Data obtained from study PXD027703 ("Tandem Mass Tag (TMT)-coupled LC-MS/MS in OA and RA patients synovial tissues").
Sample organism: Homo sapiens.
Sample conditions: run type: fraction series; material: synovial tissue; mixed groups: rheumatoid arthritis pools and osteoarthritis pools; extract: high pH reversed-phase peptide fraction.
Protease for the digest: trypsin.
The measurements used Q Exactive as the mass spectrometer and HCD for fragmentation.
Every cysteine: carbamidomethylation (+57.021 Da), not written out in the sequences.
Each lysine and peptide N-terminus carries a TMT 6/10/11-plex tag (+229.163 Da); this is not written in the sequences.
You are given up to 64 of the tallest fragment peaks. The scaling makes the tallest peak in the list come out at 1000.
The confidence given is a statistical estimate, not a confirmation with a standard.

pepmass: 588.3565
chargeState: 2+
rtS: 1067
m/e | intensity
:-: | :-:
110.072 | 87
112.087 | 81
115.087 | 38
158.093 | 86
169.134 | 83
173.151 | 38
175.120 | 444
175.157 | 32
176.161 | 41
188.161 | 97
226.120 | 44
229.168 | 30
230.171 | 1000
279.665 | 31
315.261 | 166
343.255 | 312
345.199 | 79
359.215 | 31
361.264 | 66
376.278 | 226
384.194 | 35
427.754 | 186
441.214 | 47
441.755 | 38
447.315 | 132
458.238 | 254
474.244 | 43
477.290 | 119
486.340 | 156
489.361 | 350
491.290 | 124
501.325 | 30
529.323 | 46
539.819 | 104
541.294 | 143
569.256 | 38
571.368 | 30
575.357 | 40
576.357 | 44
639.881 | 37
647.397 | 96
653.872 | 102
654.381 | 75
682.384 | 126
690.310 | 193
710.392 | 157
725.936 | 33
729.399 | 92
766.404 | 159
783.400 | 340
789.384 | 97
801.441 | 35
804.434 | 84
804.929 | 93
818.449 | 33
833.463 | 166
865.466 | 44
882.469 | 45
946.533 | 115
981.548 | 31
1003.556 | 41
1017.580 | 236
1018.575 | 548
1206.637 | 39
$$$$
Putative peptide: IGEAEAK
Chance of being right: 98%
Modified residues: only the fixed ones
Calculated mass: 1174.6963 Da
Explained intensity: 29%
Cleavages seen: 5 of 6
Protein match: Flotillin-1 (FLOT1, O75955)
Residues: 178-184
Taxon: Homo sapiens
Observed mass: 1174.698 Da
Order not shown by the fragments: G2-E3
Ion assignments: {"intact tag": 230.171, "a1": 315.261, "b1": 343.255, "y1": 376.278, "y2": 447.315, "a3": 501.325, "b3": 529.323, "y3": 576.357, "y4": 647.397, "b5": 729.399, "y6": 833.463}